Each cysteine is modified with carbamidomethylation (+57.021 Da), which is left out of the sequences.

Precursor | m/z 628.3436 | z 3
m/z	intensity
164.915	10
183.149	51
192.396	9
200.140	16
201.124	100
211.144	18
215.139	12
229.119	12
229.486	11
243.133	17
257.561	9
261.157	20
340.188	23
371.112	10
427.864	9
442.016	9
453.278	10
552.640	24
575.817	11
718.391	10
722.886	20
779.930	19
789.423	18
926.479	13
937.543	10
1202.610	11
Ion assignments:
| m/z | ion |
|---|---|
| 261.157 | y2 |
| 718.391 | y6 |
| 789.423 | y7 |
| 926.479 | y8 |
| 722.886 | y12^2 |
| 229.119 | b2 |
| 201.124 | a2 |
| 340.188 | internal PIE |
First choice: DIPIEIYLHAVNIMNK (prob. 90%)
Modified residues: none
Mass error: +3.6 ppm
Matched intensity: 45%
Backbone bonds with an ion: 6 of 15
Measured neutral mass: 1882.009 Da
Order taken from the database: D1-I2, P3-I4, E5-L8, V11-M14, N15-K16

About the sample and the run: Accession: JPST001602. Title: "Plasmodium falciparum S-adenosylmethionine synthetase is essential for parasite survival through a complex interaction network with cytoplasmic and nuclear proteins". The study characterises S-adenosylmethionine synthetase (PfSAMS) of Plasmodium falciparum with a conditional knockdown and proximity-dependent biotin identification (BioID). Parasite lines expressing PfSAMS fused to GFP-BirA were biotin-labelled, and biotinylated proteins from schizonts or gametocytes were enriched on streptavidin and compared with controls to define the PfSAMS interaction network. Biotin labelling (50 µM); streptavidin bead enrichment; SP3 tryptic digestion; nanoLC on HSS-T3 C18 with a 40-min gradient; Orbitrap Exploris 480 positive-mode DDA Top10; label-free quantification in MaxQuant; three technical replicates. Recorded for this sample: organism: Plasmodium falciparum; strain: NF54; extract: streptavidin pull-down of biotinylated proteins; method: nanoLC-MS/MS Orbitrap Exploris 480 DDA positive mode. The proteins underwent trypsin digestion. The data were collected using HCD fragmentation.